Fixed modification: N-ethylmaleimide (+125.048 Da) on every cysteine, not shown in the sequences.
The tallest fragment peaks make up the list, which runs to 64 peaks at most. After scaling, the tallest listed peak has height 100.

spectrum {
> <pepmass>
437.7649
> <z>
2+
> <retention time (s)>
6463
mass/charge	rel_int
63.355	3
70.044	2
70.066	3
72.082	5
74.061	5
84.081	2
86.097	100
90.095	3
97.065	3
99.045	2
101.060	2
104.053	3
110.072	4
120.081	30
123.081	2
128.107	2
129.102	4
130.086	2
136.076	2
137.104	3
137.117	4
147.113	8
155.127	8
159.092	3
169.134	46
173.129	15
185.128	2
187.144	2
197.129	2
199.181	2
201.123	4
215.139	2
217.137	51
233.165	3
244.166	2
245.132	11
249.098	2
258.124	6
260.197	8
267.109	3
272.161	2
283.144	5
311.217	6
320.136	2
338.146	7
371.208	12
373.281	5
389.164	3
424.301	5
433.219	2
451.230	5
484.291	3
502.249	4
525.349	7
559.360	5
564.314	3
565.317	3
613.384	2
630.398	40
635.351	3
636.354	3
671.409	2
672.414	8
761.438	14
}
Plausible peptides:
1. LMAWLIK, high, 99%
Mods: none
Elemental formula: C43H71N9O8S
Error: +0.7 ppm
Bond coverage: 6 of 6
Source protein: GTPase-GDP dissociation stimulator vimar (vimar, A1Z6S7)
Protein positions: 470-476
Protein's organism: Drosophila melanogaster
Observed mass: 873.515 Da
Identified fragments:
K-NH3 immonium 84.081
L/I immonium 86.097
M immonium 104.053
y1-H2O 129.102
y1-NH3 130.086
y1 147.113
W immonium 159.092
a2 217.137
b2 245.132
internal-AW 258.124
y2 260.197
internal-AWL 371.208
y3 373.281
internal-MAW 389.164
internal-AWLI 484.291
b4 502.249
y4 559.360
y5 630.398
y6 761.438

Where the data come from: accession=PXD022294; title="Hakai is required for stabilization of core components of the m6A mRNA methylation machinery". Derived from Drosophila melanogaster. Experimental condition: strain: S2R+; material: cells; silac mix: Hakai knockdown (heavy) vs lacZ control knockdown (light), forward. Digestion protease: trypsin. Instrument: Q Exactive Plus; fragmentation: HCD.